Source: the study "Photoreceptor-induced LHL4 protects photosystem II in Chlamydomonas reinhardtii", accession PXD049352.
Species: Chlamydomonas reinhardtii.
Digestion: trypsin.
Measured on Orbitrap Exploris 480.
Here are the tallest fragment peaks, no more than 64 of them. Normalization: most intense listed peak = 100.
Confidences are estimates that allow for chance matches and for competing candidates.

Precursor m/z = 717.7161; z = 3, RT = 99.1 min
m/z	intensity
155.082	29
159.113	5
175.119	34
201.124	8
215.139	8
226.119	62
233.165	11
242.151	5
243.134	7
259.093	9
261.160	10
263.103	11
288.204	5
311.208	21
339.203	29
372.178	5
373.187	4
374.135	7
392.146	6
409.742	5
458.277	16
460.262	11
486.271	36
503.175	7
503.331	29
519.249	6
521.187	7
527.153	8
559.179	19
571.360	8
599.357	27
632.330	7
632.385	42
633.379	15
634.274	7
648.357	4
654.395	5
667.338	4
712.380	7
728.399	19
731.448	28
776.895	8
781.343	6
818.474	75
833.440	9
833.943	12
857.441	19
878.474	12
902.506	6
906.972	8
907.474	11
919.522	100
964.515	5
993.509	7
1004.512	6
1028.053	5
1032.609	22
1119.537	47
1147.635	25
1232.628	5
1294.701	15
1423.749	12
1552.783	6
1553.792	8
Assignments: b2 at 155.08; y1 at 175.12; internal SL at 201.12; internal IT at 215.14; b3 at 226.12; internal LF-CO at 233.17; internal GAL at 242.15; internal LE at 243.13; internal EE at 259.09; internal LF at 261.16; internal FD at 263.10; a4 at 311.21; b4 at 339.20; internal LEE at 372.18; internal EFD-H2O at 374.14; internal EFD at 392.15; y7^2 at 409.74; a5 at 458.28; y8^2 at 460.26; b5 at 486.27; y4 at 503.33; internal FLEE at 519.25; internal EEFD at 521.19; a6 at 571.36; b6 at 599.36; y12^2 at 712.38; b7 at 728.40; y6 at 731.45; y13^2 at 776.90; y7 at 818.47; y14^2 at 833.44; y14^2 iso1 at 833.94; b8 at 857.44; y15^2 at 906.97; y15^2 iso1 at 907.47; y8 at 919.52; b9 at 1004.51; y9 at 1032.61; b10 at 1119.54; y10 at 1147.64; b11 at 1232.63; y11 at 1294.70; y12 at 1423.75; y13 at 1552.78; y13 iso1 at 1553.79
Call: PGALFLEEFDITSVESLKR
Certainty: 99%
Not ruled out: none in contention
Molecular formula: C98H155N23O31 | Calculated monoisotopic mass: 2150.1259 Da | Error: +0.2 ppm | Backbone bonds with an ion: 14 of 18 | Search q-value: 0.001 | Protein match: NAD(P)-binding domain-containing protein (CHLRE_06g274650v5, A0A2K3DNJ3) | Precursor neutral mass: 2150.126 Da | Order not shown by the fragments: P1-G2, V14-E15, S16-K18